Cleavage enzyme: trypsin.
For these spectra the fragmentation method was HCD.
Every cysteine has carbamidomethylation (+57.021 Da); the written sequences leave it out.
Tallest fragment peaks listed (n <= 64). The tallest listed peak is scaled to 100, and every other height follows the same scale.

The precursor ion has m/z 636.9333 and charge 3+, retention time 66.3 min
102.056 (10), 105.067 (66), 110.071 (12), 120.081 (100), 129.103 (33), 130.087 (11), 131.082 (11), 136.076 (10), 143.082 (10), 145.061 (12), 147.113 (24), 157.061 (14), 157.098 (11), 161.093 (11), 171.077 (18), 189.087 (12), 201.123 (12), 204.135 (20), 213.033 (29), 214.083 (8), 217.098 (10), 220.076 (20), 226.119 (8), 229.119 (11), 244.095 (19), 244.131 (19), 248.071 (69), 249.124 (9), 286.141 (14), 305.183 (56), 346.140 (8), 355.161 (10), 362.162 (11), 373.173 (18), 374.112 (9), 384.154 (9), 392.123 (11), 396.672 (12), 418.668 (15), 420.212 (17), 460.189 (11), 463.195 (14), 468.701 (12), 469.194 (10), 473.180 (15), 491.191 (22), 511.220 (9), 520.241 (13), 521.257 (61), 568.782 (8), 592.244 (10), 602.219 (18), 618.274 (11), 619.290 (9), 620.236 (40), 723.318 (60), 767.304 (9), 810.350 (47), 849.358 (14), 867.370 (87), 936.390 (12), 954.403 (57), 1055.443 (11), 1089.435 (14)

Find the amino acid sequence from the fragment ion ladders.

With a charge of 3+, the precursor at m/z 636.9333 amounts to 1907.778 Da as a neutral molecule.

Reading the y ions from the C-terminus, with water plus a proton (19.018) as the start:
y1 147.113: +128.095 = K
y2 204.135: +57.022 = G
y3 305.183: +101.048 = T
y4 420.212: +115.029 = D
y5 521.257: +101.045 = T
y7 723.318: +202.061 = tentatively A + M, or D + S, order unknown
y8 810.350: +87.032 = S
y9 867.370: +57.020 = G
y10 954.403: +87.033 = S
y11 1055.443: +101.040 = T
Taking the last y ion from MH+ leaves 853.34 = a gap of unknown composition

In the b series, reading runs from the N-terminus and begins at a proton (1.007):
b2 248.071: +247.064 = tentatively C(+57.02) + S, order unknown
b4 392.123: +144.052 = tentatively G + S, order unknown
b5 491.191: +99.068 = V
b6 620.236: +129.045 = E
b7 767.304: +147.068 = F

Between the cleavages of b 767.304 and y 1055.443, by the precursor mass: 87.05 = S

These singly charged ions give only part of the sequence: [247.064 Da][144.052 Da]VEFSTSGS[202.061 Da]TDTGK.

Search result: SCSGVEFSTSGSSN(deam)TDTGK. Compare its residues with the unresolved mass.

247.064: SC(cam), 247.063 by calculation
144.052: SG, 144.053 by calculation
202.061: SN(deam), 202.059 by calculation
Whole peptide: calculated 1907.769 Da, measured 1907.778.

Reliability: 99%
Interpreted peaks:
102.056: imm(E)
120.081: imm(F)
129.103: y1-H2O
130.087: y1-NH3
145.061: SG internal
147.113: y1
157.098: GV internal
161.093: ST-CO internal
171.077: ST-H2O internal
189.087: ST internal
201.123: VE-CO internal
204.135: y2
220.076: a2
226.119: SGV-H2O internal
229.119: VE internal
244.131: SGV internal
248.071: b2
286.141: GVE internal
305.183: y3
362.162: y7^2
373.173: SGVE internal
374.112: b4-H2O
392.123: b4
396.672: y8-H2O^2
420.212: y4
463.195: a5
468.701: y10-H2O^2
469.194: y10-NH3^2
473.180: b5-H2O
491.191: b5
521.257: y5
592.244: a6
602.219: b6-H2O
618.274: y6-H2O
620.236: b6
723.318: y7
767.304: b7
810.350: y8
849.358: y9-H2O
867.370: y9
936.390: y10-H2O
954.403: y10
1055.443: y11